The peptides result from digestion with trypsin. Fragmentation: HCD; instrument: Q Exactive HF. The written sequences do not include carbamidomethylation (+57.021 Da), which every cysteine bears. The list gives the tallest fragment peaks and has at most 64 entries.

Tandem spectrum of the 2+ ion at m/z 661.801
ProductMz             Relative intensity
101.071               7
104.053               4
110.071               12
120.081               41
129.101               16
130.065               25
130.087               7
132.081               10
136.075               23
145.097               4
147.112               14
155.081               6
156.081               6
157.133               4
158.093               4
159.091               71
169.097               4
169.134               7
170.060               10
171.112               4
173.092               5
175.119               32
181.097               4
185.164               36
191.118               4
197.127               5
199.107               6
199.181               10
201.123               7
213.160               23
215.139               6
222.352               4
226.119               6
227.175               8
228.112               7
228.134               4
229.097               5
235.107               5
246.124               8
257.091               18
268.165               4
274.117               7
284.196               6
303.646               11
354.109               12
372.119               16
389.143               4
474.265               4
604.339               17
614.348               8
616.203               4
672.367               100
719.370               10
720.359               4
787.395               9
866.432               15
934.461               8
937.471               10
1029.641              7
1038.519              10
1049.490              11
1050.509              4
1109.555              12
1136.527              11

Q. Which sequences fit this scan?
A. WSN(+0.98)FDPTGLER - almost certain

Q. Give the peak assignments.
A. 672.367 y6+, 159.091 W immonium, 120.081 F immonium, 175.119 y1+, 372.119 b3-NH3+, 1136.527 y10+, 1049.490 y9+, 787.395 y7+, 246.124 a2+, 934.461 y8+, 274.117 b2+, 199.107 PT internal, 171.112 GL internal, 181.097 PT-H2O internal, 474.265 y4+, 158.093 y1-NH3+, 389.143 b3+

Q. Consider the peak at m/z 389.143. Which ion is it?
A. m/z 389.143 represents b3+, namely the first 3 residues (WSN), charge 1+.

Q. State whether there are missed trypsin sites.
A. No missed cleavages.

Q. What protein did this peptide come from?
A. ATPase family AAA domain-containing protein 3A (ATAD3A, Q9NVI7, Homo sapiens), residues 47 to 57; the same sequence is also encoded elsewhere (other genes: 1).

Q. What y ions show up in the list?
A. y1, y4, y6, y7, y8, y9 and y10.